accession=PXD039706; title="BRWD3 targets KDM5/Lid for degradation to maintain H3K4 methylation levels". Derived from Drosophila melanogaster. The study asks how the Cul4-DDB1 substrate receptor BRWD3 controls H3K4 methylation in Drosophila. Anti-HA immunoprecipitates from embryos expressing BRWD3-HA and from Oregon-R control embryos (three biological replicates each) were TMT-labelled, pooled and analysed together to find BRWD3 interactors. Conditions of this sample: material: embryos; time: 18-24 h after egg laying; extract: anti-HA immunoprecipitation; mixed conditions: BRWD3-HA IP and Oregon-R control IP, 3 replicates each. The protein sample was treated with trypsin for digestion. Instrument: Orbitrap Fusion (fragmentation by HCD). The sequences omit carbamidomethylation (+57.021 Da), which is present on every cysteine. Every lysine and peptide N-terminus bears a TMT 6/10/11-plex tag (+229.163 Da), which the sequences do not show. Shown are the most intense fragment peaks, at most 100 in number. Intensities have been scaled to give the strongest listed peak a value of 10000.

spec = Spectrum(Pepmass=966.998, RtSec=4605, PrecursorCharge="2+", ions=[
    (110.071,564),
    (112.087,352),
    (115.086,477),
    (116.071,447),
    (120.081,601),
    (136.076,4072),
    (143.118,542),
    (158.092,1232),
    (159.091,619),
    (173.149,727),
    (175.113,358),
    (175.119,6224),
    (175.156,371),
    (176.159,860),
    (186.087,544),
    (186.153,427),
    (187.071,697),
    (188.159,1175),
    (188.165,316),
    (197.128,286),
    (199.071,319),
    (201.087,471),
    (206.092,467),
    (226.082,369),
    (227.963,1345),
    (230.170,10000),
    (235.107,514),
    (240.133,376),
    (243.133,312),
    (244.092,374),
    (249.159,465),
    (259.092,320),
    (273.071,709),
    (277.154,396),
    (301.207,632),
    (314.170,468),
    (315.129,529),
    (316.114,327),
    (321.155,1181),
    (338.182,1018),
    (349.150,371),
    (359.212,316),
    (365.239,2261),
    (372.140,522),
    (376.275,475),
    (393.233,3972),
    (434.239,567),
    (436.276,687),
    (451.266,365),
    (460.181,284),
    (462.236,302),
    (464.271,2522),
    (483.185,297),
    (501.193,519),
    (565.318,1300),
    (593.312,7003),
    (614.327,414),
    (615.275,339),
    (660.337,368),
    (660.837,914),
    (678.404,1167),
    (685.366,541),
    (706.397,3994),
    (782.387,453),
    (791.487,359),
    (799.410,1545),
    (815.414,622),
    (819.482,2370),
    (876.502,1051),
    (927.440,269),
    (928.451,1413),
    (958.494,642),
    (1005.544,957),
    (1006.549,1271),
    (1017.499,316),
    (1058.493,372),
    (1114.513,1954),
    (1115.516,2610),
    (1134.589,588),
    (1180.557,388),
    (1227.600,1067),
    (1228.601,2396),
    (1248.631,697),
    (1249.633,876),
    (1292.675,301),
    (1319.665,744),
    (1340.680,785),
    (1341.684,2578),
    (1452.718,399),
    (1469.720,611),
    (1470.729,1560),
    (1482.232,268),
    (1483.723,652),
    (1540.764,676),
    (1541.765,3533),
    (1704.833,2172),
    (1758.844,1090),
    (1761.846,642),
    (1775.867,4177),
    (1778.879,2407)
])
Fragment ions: 175.12: y1 +R, 338.18: y2 +Y, 451.27: y3 +L, 614.33: y4 +Y, 685.37: y5 +A, 799.41: y6 +N, 928.45: y7 +E, 1114.51: y9 +GE, 1227.60: y10 +I, 1340.68: y11 +I, 1469.72: y12 +E, 1540.76: y13 +A, 393.23: b1 +Y, 464.27: b2 +A, 593.31: b3 +E, 706.40: b4 +I, 819.48: b5 +I, 876.50: b6 +G, 1005.54: b7 +E, 1134.59: b8 +E, 1248.63: b9 +N, 1319.67: b10 +A, 158.09: y1-NH3, 321.16: y2-NH3, 434.24: y3-NH3, 782.39: y6-NH3, 365.24: a1, 436.28: a2, 565.32: a3, 678.40: a4, 791.49: a5, 186.09: internal NA, 187.07: internal GE, 201.09: internal AE, 226.08: internal EN-H2O, 235.11: internal AY, 243.13: internal EI, 244.09: internal EN, 249.16: internal YL-CO, 259.09: internal EE, 277.15: internal YL, 314.17: internal AEI, 315.13: internal ENA, 316.11: internal GEE, 349.15: internal NAY, 462.24: internal NAYL, 112.09: imm. R-NH3, 136.08: imm. Y, 230.17: whole tag, 1115.52: y9 M+1, 1249.63: b9 M+1
Best match: YAEIIGEENAYLYR
Estimated confidence: secure
Alternatives: nothing close
Monoisotopic mass: 1931.9832 Da
Cleavages seen: 13 of 13
Protein match: Phosphate carrier protein, mitochondrial (Mpcp2, Q9XZE4)
Residues: 145-158
Precursor neutral mass: 1931.981 Da